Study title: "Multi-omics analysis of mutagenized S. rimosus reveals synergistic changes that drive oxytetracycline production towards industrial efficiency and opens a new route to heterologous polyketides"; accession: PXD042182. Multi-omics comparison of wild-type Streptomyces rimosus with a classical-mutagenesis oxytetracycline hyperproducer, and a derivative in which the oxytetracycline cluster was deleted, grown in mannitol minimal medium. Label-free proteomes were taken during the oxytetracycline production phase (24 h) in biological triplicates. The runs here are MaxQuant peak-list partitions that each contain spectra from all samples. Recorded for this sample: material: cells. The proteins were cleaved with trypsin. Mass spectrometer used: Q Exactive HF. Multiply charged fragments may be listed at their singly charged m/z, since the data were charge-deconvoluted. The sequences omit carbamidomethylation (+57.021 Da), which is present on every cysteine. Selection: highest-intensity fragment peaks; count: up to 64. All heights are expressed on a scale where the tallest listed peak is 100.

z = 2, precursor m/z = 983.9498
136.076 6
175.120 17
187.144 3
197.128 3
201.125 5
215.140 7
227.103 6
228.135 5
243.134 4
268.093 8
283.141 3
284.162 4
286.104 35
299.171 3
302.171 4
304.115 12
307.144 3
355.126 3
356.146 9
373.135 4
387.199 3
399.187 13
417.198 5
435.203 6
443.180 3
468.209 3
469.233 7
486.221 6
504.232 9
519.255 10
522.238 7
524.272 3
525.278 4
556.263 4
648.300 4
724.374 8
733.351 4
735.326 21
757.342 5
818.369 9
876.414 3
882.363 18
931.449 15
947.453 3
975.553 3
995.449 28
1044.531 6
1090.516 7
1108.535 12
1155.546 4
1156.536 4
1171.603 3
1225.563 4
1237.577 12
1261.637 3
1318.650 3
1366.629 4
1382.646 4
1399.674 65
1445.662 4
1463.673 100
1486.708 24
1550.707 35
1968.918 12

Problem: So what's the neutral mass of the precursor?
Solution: M = (m/z − 1.00728) × 2 = 1965.885 Da.

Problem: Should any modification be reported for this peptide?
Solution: Modified: yes (oxidation on M11).

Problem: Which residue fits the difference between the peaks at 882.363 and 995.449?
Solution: Observed difference: 113.086. Matching residue: leucine or isoleucine (L/I). Residue mass: 113.084.

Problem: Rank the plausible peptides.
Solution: DSTLSPEEILM(+15.99)SESQER
Assignment confidence: very high, 99%
Other contenders: none in contention

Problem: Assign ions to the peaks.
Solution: 175.120 = y(1)+ +R, 519.255 = y(4)+ +SQE, 648.300 = y(5)+ +E, 735.326 = y(6)+ +S, 882.363 = y(7)+ +M(+15.99), 995.449 = y(8)+ +L, 1108.535 = y(9)+ +I, 1237.577 = y(10)+ +E, 1366.629 = y(11)+ +E, 1463.673 = y(12)+ +P, 1550.707 = y(13)+ +S, 304.115 = b(3)+ +DST, 417.198 = b(4)+ +L, 504.232 = b(5)+ +S, 818.369 = y(7)-CH4SO+, 931.449 = y(8)-CH4SO+, 1044.531 = y(9)-CH4SO+, 1090.516 = y(9)-H2O+, 1399.674 = y(12)-CH4SO+, 1445.662 = y(12)-H2O+, 1486.708 = y(13)-CH4SO+, 286.104 = b(3)-H2O+, 399.187 = b(4)-H2O+, 486.221 = b(5)-H2O+, 187.144 = internal TL-CO, 197.128 = internal TL-H2O, 201.125 = internal LS, 215.140 = internal TL, 227.103 = internal PE, 243.134 = internal EI, 284.162 = internal STL-H2O, 302.171 = internal STL, 356.146 = internal PEE, 443.180 = internal SPEE, 469.233 = internal PEEI

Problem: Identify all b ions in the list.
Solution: b3, b4 and b5.